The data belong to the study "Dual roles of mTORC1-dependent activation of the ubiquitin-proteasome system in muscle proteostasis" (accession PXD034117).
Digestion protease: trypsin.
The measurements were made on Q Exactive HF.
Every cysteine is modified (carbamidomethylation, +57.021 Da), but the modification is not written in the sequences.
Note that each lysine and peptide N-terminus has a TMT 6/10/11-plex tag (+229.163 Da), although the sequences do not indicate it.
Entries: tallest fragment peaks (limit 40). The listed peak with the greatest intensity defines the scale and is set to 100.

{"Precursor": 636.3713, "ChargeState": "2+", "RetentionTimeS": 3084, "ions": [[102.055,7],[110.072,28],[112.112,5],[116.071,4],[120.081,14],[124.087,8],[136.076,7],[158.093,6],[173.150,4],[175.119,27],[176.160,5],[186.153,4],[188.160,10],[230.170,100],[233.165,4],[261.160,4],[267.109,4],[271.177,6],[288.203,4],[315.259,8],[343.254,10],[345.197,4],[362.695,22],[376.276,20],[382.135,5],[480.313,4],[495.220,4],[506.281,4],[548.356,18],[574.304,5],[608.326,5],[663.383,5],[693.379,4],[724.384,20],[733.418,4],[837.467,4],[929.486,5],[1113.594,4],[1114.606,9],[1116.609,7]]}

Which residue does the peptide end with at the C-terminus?
That is arginine (R).

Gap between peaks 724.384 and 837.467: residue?
Taking the difference yields 113.083, in agreement with leucine or isoleucine (L/I), residue mass 113.084.

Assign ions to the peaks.
102.055 imm E
110.072 imm H
120.081 imm F
158.093 y1-NH3
175.119 y1
230.170 tag ion
233.165 int. IF-CO
261.160 int. IF
267.109 int. HE
271.177 y2-NH3
288.203 y2
315.259 a1
343.254 b1
362.695 b4++
382.135 int. HED
480.313 b2
495.220 int. HEDI
548.356 y4
663.383 y5
724.384 b4
837.467 b5
929.486 y7

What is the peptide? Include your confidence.
LHEDIFLR
Confidence: 0.99

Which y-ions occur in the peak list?
y1, y2, y4, y5 and y7.

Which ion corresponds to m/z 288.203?
The peak at m/z 288.203 comes from y2, that is, the last 2 residues (LR), charge 1+.

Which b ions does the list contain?
b1, b2, b4 and b5.